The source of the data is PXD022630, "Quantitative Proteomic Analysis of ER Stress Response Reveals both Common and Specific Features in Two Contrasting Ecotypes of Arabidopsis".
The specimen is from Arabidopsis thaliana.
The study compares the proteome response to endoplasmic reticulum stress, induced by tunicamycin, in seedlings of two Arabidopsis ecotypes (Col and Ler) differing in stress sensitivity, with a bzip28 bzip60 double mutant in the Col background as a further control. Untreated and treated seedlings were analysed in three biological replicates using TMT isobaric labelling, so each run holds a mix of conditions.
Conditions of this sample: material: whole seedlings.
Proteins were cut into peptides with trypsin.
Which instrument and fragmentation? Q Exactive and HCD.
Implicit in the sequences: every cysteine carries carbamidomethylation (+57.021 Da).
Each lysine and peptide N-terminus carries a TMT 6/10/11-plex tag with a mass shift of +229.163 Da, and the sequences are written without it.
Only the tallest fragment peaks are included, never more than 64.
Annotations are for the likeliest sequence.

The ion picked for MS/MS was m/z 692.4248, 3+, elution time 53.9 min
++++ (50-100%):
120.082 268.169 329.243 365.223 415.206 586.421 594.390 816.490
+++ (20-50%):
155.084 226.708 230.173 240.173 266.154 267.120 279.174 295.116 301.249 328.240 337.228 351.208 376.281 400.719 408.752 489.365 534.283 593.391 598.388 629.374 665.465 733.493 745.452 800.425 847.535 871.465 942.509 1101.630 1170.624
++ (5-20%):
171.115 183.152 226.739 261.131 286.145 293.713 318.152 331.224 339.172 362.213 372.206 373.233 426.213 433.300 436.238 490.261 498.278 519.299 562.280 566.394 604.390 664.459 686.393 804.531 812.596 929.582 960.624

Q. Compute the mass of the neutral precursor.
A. By the relation M = (m/z − 1.00728) × 3, M is 2074.253 Da.

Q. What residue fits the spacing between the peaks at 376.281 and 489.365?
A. Subtraction gives 113.084, which matches the residue mass of leucine or isoleucine (L/I) (113.084).

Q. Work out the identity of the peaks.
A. y1 +K (376.28); y2 +L (489.37); y3 +P (586.42); y3++ (293.71); y4 +F (733.49); y5 +A (804.53); b1 +T (331.22); b4 +PGI (598.39); b5 +F (745.45); b6 +A (816.49); b7 +I (929.58); b9 +GD (1101.63); int PGI (268.17); int IGD (286.15); Imm-F (120.08); whole tag (230.17)

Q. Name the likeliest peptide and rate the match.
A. TPGIFAIGDVAAFPLK (almost certain)